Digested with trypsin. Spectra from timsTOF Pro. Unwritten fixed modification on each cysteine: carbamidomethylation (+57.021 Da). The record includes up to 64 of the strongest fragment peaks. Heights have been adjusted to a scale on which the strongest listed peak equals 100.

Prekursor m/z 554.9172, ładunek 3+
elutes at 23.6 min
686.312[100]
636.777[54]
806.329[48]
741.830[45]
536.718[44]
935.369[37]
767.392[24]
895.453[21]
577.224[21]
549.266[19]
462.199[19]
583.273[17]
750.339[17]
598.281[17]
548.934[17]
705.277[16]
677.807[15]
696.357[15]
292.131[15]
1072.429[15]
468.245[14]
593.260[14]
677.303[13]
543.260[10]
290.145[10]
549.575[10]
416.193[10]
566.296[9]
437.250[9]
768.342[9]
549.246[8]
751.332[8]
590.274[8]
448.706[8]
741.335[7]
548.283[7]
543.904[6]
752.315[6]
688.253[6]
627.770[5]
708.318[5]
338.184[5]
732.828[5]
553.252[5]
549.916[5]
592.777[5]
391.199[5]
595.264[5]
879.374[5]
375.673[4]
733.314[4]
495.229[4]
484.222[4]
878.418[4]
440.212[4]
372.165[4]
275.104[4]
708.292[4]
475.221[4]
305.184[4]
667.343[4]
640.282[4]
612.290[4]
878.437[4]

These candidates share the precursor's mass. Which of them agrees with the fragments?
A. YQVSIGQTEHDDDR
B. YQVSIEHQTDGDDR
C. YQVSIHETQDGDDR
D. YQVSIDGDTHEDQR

C, sequence YQVSIHETQDGDDR. Matches among the b and y ions: 9 for A, 12 for B, 14 for C and 8 for D.

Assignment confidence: secure
Explained peaks:
275.104  b(2)-NH3
290.145  y(2)
292.131  b(2)
338.184  int(SIH)
391.199  b(3)
437.250  int(VSIH)
462.199  y(4)
536.718  y(9) 2+
549.246  precursor-NH3 3+
577.224  y(5)
593.260  y(10) 2+
627.770  y(11)-H2O 2+
636.777  y(11) 2+
677.303  y(12)-H2O 2+
677.807  y(12)-NH3 2+
686.312  y(12) 2+
688.253  y(6)-NH3
705.277  y(6)
741.335  y(13)-H2O 2+
741.830  y(13)-NH3 2+
750.339  y(13) 2+
806.329  y(7)
935.369  y(8)
1072.429  y(9)